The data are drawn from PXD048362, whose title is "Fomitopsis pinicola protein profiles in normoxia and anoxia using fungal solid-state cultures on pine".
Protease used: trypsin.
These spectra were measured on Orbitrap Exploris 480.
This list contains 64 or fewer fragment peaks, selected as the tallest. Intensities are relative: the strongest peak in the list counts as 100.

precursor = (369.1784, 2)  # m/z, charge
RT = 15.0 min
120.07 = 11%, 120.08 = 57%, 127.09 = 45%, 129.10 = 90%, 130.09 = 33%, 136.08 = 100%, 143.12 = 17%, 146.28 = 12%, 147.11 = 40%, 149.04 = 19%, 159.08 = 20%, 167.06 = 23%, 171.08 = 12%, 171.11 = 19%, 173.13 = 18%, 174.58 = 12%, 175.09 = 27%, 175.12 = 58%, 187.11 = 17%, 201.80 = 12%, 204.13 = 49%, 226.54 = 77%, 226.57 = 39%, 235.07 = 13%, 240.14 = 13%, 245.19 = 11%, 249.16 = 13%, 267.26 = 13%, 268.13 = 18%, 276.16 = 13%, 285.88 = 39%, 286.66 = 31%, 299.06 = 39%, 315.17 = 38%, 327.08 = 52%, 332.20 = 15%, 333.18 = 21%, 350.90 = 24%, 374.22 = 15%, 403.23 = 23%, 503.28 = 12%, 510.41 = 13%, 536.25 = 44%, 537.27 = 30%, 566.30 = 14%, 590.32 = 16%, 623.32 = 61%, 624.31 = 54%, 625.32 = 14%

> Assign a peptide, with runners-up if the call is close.
M[Oxidation]SGLEGK, very high

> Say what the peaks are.
129.10 [y1-H2O] | 204.13 [y2] | 147.11 [y1] | 315.17 [y3-H2O] | 130.09 [y1-NH3] | 286.66 [y6-H2O^2] | 333.18 [y3] | 187.11 [y2-NH3] | 590.32 [y6] | 235.07 [b2] | 503.28 [y5] | 171.08 [b2-CH4SO]

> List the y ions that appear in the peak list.
y1, y2, y3, y5 and y6.